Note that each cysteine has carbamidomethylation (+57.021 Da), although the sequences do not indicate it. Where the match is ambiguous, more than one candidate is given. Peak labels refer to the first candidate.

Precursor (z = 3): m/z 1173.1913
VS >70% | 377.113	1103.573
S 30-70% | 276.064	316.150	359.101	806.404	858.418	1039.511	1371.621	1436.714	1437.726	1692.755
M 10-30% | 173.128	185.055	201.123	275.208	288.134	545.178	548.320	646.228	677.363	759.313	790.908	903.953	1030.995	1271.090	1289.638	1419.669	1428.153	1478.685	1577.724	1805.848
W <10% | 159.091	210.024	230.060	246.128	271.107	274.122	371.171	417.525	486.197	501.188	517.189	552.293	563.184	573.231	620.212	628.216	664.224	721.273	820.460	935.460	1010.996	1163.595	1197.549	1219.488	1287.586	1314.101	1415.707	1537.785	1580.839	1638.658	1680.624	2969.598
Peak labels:
275.208  y2
548.320  y4
677.363  y5
806.404  y6
1103.573  y9
552.293  y9++
1289.638  y11
1577.724  y13
1692.755  y14
1805.848  y15
1314.101  y23++
276.064  b2
377.113  b3
359.101  b3-H2O
545.178  b4-H2O
646.228  b5-H2O
759.313  b6-H2O
173.128  int(TV-CO)
201.123  int(TV)
246.128  int(CI-CO)
274.122  int(CI)
288.134  int(TW)
159.091  imm. W
What it could be:
- CDTWTINSFADGESKIDCQDAPTVEECIKK	90%
Modified residues: only the fixed ones
Calculated mass: 3516.5483 Da
Order not fixed by the main ion series: C1-D2, W4-N7, S8-K15, C18-Q19, D20-A21, P22-V24, C27-I28

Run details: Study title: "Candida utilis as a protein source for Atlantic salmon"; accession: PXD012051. Taxonomy: Salmo salar. The sample: material: blood plasma. The proteins were cleaved with trypsin. Note that the instrument was Q Exactive.